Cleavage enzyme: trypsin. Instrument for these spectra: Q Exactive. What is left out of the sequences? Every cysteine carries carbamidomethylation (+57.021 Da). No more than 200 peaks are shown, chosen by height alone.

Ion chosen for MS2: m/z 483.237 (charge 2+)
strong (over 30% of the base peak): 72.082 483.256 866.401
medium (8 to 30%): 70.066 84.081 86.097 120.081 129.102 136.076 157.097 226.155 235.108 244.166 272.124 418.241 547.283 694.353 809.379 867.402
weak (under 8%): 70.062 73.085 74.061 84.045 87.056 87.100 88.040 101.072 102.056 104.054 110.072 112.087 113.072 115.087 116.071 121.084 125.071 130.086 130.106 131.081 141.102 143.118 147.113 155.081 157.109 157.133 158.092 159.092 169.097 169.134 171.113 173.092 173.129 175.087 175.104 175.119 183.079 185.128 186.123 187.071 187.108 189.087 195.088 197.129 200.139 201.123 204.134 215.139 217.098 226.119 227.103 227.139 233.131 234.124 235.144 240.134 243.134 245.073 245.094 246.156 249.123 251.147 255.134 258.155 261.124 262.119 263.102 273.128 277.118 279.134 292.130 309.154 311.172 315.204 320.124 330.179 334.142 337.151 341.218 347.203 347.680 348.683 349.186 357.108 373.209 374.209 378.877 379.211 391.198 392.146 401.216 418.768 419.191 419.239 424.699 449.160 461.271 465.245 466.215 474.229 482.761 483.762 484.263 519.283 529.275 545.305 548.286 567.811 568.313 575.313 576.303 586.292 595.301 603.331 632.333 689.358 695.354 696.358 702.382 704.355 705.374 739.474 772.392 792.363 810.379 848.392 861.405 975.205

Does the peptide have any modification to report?
No.

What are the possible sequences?
1. VGDFEATAR: 0.99

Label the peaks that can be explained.
72.08 → immonium V
866.40 → y8+
418.24 → y4+
547.28 → y5+
120.08 → immonium F
694.35 → y6+
129.10 → a2+
809.38 → y7+
157.10 → b2+
272.12 → b3+
867.40 → y8+ 13C
235.11 → internal DF-CO
175.12 → y1+
88.04 → immonium D
277.12 → internal FE
249.12 → internal FE-CO
695.35 → y6+ 13C
810.38 → y7+ 13C
347.20 → y3+
102.06 → immonium E
84.05 → immonium E-H2O
73.09 → immonium V 13C
263.10 → internal DF
848.39 → y8-H2O+
696.36 → y6+ 13C2
391.20 → a4+
548.29 → y5+ 13C
246.16 → y2+
320.12 → internal GDF
74.06 → immonium T
474.23 → precursor-H2O++
424.70 → y8-H2O++
529.28 → y5-H2O+
157.11 → y1-H2O+
347.68 → y6++
330.18 → y3-NH3+
158.09 → y1-NH3+
419.19 → b4+
173.09 → internal AT
273.13 → b3+ 13C
112.09 → immonium R-NH3
401.22 → y4-NH3+
392.15 → internal DFE
155.08 → internal AT-H2O
130.11 → a2+ 13C
121.08 → immonium F 13C

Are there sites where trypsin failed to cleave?
Zero missed sites.

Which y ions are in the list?
y1, y2, y3, y4, y5, y6, y7 and y8.

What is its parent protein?
FAD-binding protein (F7D13_13875, A0ABX6ENP6, Methylocystis rosea), residues 130 to 138 (not unique: other genes encoding it, 1).

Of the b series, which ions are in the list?
b2, b3 and b4.